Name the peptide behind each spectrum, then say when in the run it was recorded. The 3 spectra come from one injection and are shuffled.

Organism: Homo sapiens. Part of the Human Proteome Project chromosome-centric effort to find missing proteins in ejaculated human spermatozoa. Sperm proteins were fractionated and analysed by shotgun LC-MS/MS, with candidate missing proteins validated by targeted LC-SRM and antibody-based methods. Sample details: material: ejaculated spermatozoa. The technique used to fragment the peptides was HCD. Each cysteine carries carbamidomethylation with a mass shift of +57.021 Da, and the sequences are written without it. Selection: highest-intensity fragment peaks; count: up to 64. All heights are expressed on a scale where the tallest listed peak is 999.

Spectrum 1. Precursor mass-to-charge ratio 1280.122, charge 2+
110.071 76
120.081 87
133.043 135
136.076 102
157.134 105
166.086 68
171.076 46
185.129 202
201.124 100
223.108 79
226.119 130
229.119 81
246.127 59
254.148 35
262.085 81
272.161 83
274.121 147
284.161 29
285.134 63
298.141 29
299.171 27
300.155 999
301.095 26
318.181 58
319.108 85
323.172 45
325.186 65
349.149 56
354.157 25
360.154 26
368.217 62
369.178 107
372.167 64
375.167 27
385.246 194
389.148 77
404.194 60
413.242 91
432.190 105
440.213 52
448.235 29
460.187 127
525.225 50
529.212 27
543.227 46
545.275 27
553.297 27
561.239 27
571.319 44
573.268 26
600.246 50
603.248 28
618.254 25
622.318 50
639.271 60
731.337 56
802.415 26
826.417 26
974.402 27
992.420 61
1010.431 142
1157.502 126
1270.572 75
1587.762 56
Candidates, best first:
#1 LADLCTGLQGFLIFHSFGGGTGSGF [0.99]
Ions assigned: {"166.086": "y1", "223.108": "y2", "525.225": "y6", "639.271": "y8", "1010.431": "y11", "1157.502": "y12", "1270.572": "y13", "1587.762": "y16", "185.129": "b2", "300.155": "b3", "413.242": "b4", "573.268": "b5", "731.337": "b7", "349.149": "y4-H2O", "992.420": "y11-H2O", "826.417": "b8-H2O", "157.134": "a2", "272.161": "a3", "385.246": "a4", "545.275": "a5", "201.124": "int(DL-CO)", "229.119": "int(DL)", "246.127": "int(LC-CO)", "262.085": "int(CT)", "274.121": "int(LC)", "285.134": "int(FH)", "299.171": "int(GLQ)", "301.095": "int(CTG-H2O)", "318.181": "int(GFL)", "319.108": "int(CTG)", "354.157": "int(FHS-H2O)", "372.167": "int(FHS)", "375.167": "int(LCT)", "389.148": "int(DLC)", "432.190": "int(LCTG)", "460.187": "int(ADLC)", "110.071": "imm. H", "120.081": "imm. F", "133.043": "imm. C(cam)"}
Eluted at 69.1 min

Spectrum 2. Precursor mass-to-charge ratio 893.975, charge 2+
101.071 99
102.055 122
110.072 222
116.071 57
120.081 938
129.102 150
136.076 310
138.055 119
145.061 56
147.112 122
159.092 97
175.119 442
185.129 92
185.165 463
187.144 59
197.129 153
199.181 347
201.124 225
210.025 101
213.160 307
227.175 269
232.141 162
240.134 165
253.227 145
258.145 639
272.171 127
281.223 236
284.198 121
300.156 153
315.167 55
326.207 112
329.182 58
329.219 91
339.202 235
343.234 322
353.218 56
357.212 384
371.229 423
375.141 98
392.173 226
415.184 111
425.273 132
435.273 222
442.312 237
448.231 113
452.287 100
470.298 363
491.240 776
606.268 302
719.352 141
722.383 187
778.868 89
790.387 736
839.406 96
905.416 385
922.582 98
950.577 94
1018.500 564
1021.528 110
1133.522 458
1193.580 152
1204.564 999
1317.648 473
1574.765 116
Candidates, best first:
#1 VLSGLIADLDALDVCGR [0.99]
Ions assigned: {"175.119": "y1", "232.141": "y2", "392.173": "y3", "491.240": "y4", "606.268": "y5", "719.352": "y6", "790.387": "y7", "905.416": "y8", "1018.500": "y9", "1133.522": "y10", "1204.564": "y11", "1317.648": "y12", "213.160": "b2", "357.212": "b4", "470.298": "b5", "375.141": "y3-NH3", "339.202": "b4-H2O", "452.287": "b5-H2O", "185.165": "a2", "329.219": "a4", "145.061": "int(SG)", "185.129": "int(IA)", "199.181": "int(LI-CO)", "201.124": "int(LS)", "227.175": "int(LI)", "240.134": "int(LSG-H2O)", "258.145": "int(LSG)", "284.198": "int(GLI)", "300.156": "int(IAD)", "371.229": "int(LSGL)", "415.184": "int(ADLD)"}
Eluted at 60.2 min

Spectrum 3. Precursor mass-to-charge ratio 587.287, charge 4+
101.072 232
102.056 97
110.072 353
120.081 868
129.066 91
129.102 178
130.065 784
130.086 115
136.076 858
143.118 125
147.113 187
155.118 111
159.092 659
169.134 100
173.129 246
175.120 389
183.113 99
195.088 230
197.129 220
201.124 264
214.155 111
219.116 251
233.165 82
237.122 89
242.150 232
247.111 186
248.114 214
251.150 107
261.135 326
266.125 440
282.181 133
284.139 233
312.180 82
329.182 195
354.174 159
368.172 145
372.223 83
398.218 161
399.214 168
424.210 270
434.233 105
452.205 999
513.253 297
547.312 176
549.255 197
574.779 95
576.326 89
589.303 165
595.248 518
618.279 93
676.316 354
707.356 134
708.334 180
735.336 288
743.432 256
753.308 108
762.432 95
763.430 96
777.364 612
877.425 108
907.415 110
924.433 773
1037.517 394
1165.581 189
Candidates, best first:
#1 HGAWPWM(+15.99)VSLQIFTYNSHR [0.99]
Ions assigned: {"175.120": "y1", "312.180": "y2", "399.214": "y3", "513.253": "y4", "676.316": "y5", "777.364": "y6", "924.433": "y7", "1037.517": "y8", "1165.581": "y9", "195.088": "b2", "266.125": "b3", "452.205": "b4", "549.255": "b5", "735.336": "b6", "368.172": "b6++", "574.779": "y9-NH3++", "248.114": "b3-H2O", "424.210": "a4", "129.066": "int(GA)", "173.129": "int(SL-CO)", "183.113": "int(SL-H2O)", "201.124": "int(SL)", "214.155": "int(LQ-CO)", "219.116": "int(M(+15.99)V-CO)", "242.150": "int(LQ)", "247.111": "int(M(+15.99)V)", "284.139": "int(WP)", "329.182": "int(SLQ)", "101.072": "imm. Q", "110.072": "imm. H", "120.081": "imm. F", "136.076": "imm. Y", "159.092": "imm. W"}
Eluted at 52.9 min